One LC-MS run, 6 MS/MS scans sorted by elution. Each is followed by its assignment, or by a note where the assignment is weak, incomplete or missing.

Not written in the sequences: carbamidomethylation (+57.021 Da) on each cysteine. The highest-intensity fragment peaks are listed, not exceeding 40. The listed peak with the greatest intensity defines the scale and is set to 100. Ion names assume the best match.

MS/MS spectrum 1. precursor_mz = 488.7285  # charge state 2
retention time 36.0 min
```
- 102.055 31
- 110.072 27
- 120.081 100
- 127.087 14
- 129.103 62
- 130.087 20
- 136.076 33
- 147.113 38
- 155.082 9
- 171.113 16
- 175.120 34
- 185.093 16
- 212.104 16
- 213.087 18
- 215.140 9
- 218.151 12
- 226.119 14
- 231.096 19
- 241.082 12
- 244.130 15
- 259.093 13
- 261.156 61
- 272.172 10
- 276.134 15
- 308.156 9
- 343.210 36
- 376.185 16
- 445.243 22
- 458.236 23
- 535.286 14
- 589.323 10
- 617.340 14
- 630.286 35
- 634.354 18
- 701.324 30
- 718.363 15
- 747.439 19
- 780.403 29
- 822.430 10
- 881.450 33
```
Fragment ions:
147.11 → y1
218.15 → y2
589.32 → y5
718.36 → y6
259.09 → b2
129.10 → y1-H2O
130.09 → y1-NH3
241.08 → b2-H2O
102.06 → a1
231.10 → a2
Call: [Acetyl]-SEELEEAK
ID confidence: high
Explained intensity: 25%
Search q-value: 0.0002

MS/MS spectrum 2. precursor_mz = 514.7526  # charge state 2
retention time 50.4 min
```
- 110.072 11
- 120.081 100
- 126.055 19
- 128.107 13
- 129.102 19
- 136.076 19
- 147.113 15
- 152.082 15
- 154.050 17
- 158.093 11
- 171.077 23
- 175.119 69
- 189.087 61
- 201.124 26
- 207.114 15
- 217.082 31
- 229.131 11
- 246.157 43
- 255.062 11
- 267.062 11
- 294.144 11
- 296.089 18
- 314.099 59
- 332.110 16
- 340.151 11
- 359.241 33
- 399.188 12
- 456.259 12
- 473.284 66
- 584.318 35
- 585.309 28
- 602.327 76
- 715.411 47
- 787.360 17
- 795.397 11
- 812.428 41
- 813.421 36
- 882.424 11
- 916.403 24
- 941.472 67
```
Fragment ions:
175.12 → y1
246.16 → y2
359.24 → y3
473.28 → y4
602.33 → y5
715.41 → y6
812.43 → y7
941.47 → y8
217.08 → b2
314.10 → b3
158.09 → y1-NH3
229.13 → y2-NH3
456.26 → y4-NH3
584.32 → y5-H2O
795.40 → y7-NH3
296.09 → b3-H2O
189.09 → a2
340.15 → internal ED[Dehydrated]I
Call: SED[Dehydrated]IENLAR
ID confidence: high
Explained intensity: 60%
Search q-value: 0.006

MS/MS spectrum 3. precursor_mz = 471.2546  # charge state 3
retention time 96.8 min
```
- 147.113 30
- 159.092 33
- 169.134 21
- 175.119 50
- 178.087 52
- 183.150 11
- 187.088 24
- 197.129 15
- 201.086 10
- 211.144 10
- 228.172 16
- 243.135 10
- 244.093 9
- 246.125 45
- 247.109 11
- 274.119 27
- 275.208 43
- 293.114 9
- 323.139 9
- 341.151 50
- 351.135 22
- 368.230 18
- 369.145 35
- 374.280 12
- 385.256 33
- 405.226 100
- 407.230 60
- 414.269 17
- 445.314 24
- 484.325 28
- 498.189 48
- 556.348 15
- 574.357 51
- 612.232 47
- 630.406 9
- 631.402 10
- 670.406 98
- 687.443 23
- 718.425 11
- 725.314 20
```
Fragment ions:
147.11 → y1
275.21 → y2
374.28 → y3
445.31 → y4
574.36 → y5
687.44 → y6
369.15 → b2
498.19 → b3
612.23 → b4
725.31 → b5
556.35 → y5-H2O
351.14 → b2-H2O
178.09 → a1
341.15 → a2
201.09 → internal EA
228.17 → internal VK
243.14 → internal LE
244.09 → internal EN
293.11 → internal YE
Call: [Acetyl]-YYENILEAVKK
ID confidence: high
Explained intensity: 45%
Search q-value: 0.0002

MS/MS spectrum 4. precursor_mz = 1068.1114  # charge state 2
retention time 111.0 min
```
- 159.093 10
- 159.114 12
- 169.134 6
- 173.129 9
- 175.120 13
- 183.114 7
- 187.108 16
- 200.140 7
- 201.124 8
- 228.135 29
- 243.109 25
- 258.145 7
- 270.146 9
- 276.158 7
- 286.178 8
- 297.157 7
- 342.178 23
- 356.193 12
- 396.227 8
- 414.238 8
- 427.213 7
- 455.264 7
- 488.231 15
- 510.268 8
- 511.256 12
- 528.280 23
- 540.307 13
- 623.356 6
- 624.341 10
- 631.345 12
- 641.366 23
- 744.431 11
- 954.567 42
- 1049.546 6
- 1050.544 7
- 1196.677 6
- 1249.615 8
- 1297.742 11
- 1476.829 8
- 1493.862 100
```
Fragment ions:
631.35 → y5
744.43 → y6
954.57 → y8
1297.74 → y11
1493.86 → y13
187.11 → b2
286.18 → b3
414.24 → b4
528.28 → b5
641.37 → b6
1476.83 → y13-NH3
396.23 → b4-H2O
510.27 → b5-H2O
511.26 → b5-NH3
623.36 → b6-H2O
624.34 → b6-NH3
1050.54 → b10-NH3
159.11 → a2
173.13 → internal VT-CO
183.11 → internal VT-H2O
200.14 → internal VQ-CO
201.12 → internal VT
228.14 → internal VQ
243.11 → internal QN
342.18 → internal VQN
356.19 → internal QNI
455.26 → internal VQNI
540.31 → internal PVTEL
Call: SVVQNIPVTELPIIEQNLK as its M+1 isotope
ID confidence: very high
Explained intensity: 82%
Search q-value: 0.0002

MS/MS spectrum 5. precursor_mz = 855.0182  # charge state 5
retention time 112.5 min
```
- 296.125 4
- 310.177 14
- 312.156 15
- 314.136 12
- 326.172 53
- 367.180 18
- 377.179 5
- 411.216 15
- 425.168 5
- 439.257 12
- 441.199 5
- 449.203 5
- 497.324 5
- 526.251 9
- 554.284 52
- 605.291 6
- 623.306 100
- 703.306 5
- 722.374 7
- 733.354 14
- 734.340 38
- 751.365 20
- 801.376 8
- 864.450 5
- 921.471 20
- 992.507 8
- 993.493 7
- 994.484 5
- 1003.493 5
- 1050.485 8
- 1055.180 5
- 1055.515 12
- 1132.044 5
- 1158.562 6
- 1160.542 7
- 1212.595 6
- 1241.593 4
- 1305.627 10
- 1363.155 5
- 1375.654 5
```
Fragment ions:
733.35 → y19+++
703.31 → b8
Call: SSAAASPMPLPPLNNTVEMYVEPVVEDTAERSTGWETHR as its M+2 isotope
ID confidence: very low

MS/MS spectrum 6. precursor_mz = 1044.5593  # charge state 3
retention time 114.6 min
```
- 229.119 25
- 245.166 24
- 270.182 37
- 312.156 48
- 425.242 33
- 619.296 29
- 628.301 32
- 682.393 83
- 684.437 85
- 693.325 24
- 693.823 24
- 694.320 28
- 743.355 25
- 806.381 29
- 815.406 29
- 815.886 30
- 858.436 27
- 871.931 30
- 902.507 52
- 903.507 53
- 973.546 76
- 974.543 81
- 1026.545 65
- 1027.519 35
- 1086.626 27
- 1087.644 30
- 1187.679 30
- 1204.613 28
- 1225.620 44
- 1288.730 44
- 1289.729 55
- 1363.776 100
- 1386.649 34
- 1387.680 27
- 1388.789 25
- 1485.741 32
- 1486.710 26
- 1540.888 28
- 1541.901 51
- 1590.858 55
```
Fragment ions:
684.44 → y6
902.51 → y8
973.55 → y9
1086.63 → y10
1187.68 → y11
1288.73 → y12
312.16 → b3
693.33 → b13++
1540.89 → y15-NH3
270.18 → internal GLV
425.24 → internal PVDI
693.82 → b13++ isotope
694.32 → b13++ 2nd isotope
903.51 → y8 isotope
974.54 → y9 isotope
1289.73 → y12 isotope
1541.90 → y15-NH3 isotope
Call: VPDGVALHFCASMVSGLVTTIASMPVDIIK as its M+3 isotope
ID confidence: high
Explained intensity: 47%
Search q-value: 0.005
Source protein: Mitochondrial 2-oxoglutarate/malate carrier protein (101740913, A0A8R2AL72)
Location: 203-232

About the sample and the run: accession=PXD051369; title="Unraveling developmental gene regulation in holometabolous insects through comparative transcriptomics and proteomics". Species of origin: Bombyx mori. The enzyme used for digestion was trypsin. Spectra were acquired by HCD fragmentation; the instrument was Orbitrap Exploris 480.